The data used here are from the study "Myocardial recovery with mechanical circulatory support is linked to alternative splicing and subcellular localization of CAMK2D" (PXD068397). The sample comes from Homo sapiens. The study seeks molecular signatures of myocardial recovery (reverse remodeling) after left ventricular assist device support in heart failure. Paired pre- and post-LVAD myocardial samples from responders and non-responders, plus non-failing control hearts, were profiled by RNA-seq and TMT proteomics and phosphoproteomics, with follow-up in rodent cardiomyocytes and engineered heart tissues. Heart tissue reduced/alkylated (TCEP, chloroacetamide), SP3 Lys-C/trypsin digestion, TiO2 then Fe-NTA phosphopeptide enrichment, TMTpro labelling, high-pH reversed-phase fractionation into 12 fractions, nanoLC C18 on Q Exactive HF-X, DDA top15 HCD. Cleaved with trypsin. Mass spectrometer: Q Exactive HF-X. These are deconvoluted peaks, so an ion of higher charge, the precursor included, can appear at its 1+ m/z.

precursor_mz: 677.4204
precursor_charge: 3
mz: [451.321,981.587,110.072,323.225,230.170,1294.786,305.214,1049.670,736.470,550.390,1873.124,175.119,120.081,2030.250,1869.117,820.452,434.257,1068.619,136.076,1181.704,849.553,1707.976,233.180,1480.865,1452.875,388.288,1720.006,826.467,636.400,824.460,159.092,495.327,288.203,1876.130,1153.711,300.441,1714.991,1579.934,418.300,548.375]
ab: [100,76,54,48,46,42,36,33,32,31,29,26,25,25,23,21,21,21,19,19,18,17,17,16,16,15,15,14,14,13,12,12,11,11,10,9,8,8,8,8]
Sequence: (tmtpro)-EK(tmtpro)N(deam)SILWVK(tmtpro) 0.99
Elemental formula: C76[13C]21H159N15[15N]6O24; Precursor error: +0.0 ppm; Matched intensity: 53%; Cleavages seen: 7 of 8; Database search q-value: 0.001; Organism: Homo sapiens; Precursor neutral mass: 2029.239 Da; Order not fixed by the main ion series: K2-N3
Labelled peaks:
451.32 y1
981.59 b3
1294.79 b6
305.21 whole tag
1049.67 y6
736.47 y3
550.39 y2
2030.25 p
434.26 b1
1068.62 b4
1181.70 b5
849.55 y4
1480.87 b7
1452.88 a7
159.09 imm. W
1153.71 a5
1579.93 b8